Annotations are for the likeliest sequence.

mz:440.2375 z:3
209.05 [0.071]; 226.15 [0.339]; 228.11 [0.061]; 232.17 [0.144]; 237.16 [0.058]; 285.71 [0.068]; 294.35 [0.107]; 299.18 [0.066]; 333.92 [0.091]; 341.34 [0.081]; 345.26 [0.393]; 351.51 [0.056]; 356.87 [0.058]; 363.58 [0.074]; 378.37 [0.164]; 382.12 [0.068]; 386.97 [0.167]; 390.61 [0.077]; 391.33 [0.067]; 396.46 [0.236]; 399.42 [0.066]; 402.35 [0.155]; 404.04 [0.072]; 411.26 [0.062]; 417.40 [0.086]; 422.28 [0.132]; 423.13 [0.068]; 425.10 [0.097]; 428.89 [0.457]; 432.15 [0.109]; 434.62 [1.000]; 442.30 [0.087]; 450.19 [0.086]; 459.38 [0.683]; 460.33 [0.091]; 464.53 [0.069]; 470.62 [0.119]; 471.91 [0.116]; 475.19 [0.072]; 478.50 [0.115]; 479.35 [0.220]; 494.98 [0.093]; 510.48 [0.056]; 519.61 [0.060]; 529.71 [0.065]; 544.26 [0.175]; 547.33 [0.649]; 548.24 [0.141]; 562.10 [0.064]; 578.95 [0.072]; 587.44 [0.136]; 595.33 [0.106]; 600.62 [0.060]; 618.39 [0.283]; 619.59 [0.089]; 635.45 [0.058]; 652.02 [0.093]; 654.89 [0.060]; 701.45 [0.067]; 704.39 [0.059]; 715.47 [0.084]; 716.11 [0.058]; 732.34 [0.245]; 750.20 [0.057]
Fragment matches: 232.17 is y2; 345.26 is y3; 459.38 is y4; 587.44 is y5; 294.35 is y5++; 701.45 is y6; 386.97 is y7++; 547.33 is b4; 618.39 is b5; 732.34 is b6; 544.26 is b9++; 442.30 is y4-NH3; 434.62 is parent-H2O+++; 460.33 is y4 isotope; 548.24 is b4 isotope; 619.59 is b5 isotope
Proposed peptide: RFQDANKNLGR, 0.99
Modified residues: none | Calculated mass: 1317.6902 Da | Intensity explained: 48% | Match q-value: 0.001 | Neutral mass: 1317.691 Da | Residues whose order the peaks leave open: R1-D4, G10-R11

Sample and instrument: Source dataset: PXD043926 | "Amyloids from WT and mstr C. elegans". Sample source (organism): Caenorhabditis elegans. Conditions of this sample: strain: N2; genotype: wild type; material: whole worms; time: young adult; extract: amyloid enrichment (water-recovered, NaCl-precipitated insoluble fraction). The digesting enzyme was trypsin. Instrument: Orbitrap Fusion Lumos (fragmentation by HCD). Low-resolution MS/MS; allow 0.5 m/z on fragment masses.